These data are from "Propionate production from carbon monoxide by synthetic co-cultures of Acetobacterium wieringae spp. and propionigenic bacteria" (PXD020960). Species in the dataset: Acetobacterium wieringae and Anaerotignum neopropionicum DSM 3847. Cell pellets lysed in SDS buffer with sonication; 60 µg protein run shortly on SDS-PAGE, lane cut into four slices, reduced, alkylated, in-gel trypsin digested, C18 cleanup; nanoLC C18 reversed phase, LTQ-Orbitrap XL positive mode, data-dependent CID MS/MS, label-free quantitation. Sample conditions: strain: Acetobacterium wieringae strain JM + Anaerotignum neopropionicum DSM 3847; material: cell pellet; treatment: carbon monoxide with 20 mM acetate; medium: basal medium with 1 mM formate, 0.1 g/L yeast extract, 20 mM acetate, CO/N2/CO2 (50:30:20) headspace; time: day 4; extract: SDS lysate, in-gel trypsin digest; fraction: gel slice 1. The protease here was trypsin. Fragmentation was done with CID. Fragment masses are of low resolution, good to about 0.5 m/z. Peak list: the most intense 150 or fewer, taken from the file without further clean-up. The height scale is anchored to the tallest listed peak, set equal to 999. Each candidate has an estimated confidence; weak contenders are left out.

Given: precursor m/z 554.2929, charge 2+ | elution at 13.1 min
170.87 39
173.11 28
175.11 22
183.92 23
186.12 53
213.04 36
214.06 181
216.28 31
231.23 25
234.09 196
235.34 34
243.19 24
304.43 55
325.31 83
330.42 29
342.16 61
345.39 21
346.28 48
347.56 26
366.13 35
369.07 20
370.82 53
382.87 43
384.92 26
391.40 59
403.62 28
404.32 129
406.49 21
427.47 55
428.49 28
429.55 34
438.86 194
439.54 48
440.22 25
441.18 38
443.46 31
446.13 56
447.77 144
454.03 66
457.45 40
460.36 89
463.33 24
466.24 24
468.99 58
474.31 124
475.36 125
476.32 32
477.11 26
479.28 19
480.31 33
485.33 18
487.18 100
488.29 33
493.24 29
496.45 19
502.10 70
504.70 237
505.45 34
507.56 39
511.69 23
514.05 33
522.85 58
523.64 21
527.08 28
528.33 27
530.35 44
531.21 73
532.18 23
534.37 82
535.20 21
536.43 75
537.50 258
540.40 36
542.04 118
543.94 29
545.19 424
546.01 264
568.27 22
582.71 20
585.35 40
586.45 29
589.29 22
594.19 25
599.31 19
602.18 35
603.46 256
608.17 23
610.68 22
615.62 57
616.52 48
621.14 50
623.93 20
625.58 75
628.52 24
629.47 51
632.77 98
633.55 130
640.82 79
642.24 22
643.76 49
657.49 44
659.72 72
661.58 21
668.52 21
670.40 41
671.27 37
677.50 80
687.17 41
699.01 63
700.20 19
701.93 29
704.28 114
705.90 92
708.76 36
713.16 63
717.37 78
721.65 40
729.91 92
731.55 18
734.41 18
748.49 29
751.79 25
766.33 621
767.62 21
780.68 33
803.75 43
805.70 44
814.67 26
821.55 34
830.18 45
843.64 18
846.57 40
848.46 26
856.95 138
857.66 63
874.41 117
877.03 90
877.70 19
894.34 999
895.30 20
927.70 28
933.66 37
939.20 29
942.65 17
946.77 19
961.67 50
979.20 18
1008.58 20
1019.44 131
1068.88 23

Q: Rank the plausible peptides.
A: VNQYQAGISK
How sure: confident
Next best: none found

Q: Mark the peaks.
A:
y8	894.34
y7	766.33
precursor-H2O^2+	545.19
y6	603.46
y9^2+	504.70
y2	234.09
y8-H2O^2+	438.86
b2	214.06
y8^2+	447.77
y4	404.32
y5	475.36
b8	874.41
b6	704.28
b4-H2O	487.18
b3	342.16
a2	186.12
y5 13C	476.32
y8 13C	895.30

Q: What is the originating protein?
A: Small ribosomal subunit protein uS3 (rpsC, A0A1F2PKD2, Acetobacterium wieringae), residues 45 to 54.

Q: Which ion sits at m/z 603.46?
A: You are looking at y6 at m/z 603.46, which corresponds to the last 6 residues (QAGISK), charge 1+.

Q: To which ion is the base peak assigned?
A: Identity of m/z 894.34: y8 - the last 8 residues (QYQAGISK), charge 1+.

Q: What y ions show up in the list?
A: y2, y4, y5, y6, y7, y8 and y9.